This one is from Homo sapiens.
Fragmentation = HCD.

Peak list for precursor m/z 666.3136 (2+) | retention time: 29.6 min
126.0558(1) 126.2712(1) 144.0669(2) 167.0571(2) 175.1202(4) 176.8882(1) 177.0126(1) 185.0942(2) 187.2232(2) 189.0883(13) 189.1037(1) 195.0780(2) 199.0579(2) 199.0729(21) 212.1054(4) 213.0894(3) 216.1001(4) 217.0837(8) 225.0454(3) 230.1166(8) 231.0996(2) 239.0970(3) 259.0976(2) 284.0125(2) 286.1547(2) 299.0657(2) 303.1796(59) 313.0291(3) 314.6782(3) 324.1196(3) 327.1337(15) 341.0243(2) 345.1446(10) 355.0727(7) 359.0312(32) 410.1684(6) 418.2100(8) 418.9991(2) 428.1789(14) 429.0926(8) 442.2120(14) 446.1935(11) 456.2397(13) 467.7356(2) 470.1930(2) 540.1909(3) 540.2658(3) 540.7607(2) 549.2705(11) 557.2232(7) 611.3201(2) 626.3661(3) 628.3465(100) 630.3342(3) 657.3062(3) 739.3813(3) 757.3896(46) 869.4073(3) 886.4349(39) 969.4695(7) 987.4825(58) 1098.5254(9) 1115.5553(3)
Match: DTQTEEPLDQR (high, 99%)
Modifications: none | Molecular formula: C53H86N16O24 | Theoretical neutral mass: 1330.6001 Da | Precursor error: +9.4 ppm | Intensity explained: 77% | Cleavages seen: 8 of 10 | Order taken from the database: D1-T2, P7-L8
What each peak is: 175.1202: y(1); 189.0883: a(2); 199.0729: b(2)-H2O; 212.1054: int(TQ-H2O); 213.0894: int(TE-H2O); 217.0837: b(2); 230.1166: int(TQ); 231.0996: int(TE); 286.1547: y(2)-NH3; 303.1796: y(2); 314.6782: y(5)(2+); 327.1337: b(3)-H2O; 345.1446: b(3); 418.2100: y(3); 428.1789: b(4)-H2O; 446.1935: b(4); 549.2705: y(9)-H2O(2+); 557.2232: b(5)-H2O; 611.3201: y(5)-NH3; 628.3465: y(5); 657.3062: p-H2O(2+); 739.3813: y(6)-H2O; 757.3896: y(6); 869.4073: y(7)-NH3; 886.4349: y(7); 969.4695: y(8)-H2O; 987.4825: y(8); 1098.5254: y(9)-NH3